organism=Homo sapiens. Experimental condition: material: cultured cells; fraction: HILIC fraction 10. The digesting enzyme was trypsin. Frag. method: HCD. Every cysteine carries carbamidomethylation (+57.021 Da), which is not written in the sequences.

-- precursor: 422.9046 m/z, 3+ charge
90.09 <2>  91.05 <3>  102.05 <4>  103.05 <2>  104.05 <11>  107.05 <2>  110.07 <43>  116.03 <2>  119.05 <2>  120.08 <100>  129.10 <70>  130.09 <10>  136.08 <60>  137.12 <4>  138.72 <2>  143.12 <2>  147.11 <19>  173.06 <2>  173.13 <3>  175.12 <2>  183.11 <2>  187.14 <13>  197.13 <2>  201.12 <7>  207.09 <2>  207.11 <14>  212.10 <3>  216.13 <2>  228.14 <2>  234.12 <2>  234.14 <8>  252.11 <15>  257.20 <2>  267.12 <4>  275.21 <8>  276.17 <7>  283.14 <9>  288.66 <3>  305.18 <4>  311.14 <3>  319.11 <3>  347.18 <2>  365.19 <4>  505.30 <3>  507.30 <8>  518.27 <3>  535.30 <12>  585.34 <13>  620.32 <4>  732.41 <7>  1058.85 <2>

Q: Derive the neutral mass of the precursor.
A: 1265.692 Da [(m/z − 1.00728) × 3].

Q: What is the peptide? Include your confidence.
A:
1. HNLGIFYFKK (0.99)

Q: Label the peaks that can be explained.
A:
  110.07 immonium H
  120.08 immonium F
  129.10 y1-18
  130.09 y1-17
  136.08 immonium Y
  147.11 y1
  228.14 NL internal
  252.11 b2
  257.20 y2-18
  275.21 y2
  276.17 FK internal
  283.14 FY-28 internal
  311.14 FY internal
  347.18 b3-18
  365.19 b3
  507.30 a5
  518.27 b5-17
  535.30 b5
  585.34 y4
  732.41 y5

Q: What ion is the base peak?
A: Ion immonium F is the peak at m/z 120.08: the immonium ion of phenylalanine.

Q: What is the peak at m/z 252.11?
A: The identity of the m/z 252.11 peak is b2: the first 2 residues (HN), charge 1+.

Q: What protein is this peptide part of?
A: CCR4-NOT transcription complex subunit 10 (CNOT10, Q9H9A5), residues 309 to 318.

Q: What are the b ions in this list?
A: b2, b3 and b5.